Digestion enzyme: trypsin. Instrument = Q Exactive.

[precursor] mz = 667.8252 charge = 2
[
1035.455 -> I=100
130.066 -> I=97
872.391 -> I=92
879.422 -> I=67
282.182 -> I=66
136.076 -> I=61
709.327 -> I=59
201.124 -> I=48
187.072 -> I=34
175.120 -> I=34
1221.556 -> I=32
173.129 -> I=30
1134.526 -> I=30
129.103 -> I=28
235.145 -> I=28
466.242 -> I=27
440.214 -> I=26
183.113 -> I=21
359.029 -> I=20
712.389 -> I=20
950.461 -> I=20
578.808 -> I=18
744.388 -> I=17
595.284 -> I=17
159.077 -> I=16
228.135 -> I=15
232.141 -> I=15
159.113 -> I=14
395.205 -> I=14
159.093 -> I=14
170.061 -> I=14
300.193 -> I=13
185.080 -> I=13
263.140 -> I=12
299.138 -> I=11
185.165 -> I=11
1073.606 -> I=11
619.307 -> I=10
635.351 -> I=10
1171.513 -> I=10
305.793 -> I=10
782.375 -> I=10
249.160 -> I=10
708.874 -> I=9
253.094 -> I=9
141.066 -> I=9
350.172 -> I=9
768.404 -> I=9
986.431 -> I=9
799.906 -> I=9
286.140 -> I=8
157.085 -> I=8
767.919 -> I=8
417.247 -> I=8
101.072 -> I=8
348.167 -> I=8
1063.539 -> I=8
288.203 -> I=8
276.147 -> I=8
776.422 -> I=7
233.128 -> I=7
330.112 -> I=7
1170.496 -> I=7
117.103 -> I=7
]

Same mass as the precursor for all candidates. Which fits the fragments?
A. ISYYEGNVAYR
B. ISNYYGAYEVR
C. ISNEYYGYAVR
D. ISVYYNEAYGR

D, which is ISVYYNEAYGR.

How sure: very strong
What each peak is: y(8) = 1035.46, y(7) = 872.39, b(3)-H2O = 282.18, imm(Y) = 136.08, y(6) = 709.33, b(2) = 201.12, y(1) = 175.12, y(10) = 1221.56, a(2) = 173.13, y(9) = 1134.53, internal VY-CO = 235.15, y(4) = 466.24, b(2)-H2O = 183.11, y(5) = 595.28, y(2) = 232.14, y(3) = 395.21, b(3) = 300.19, internal VY = 263.14, internal SVY = 350.17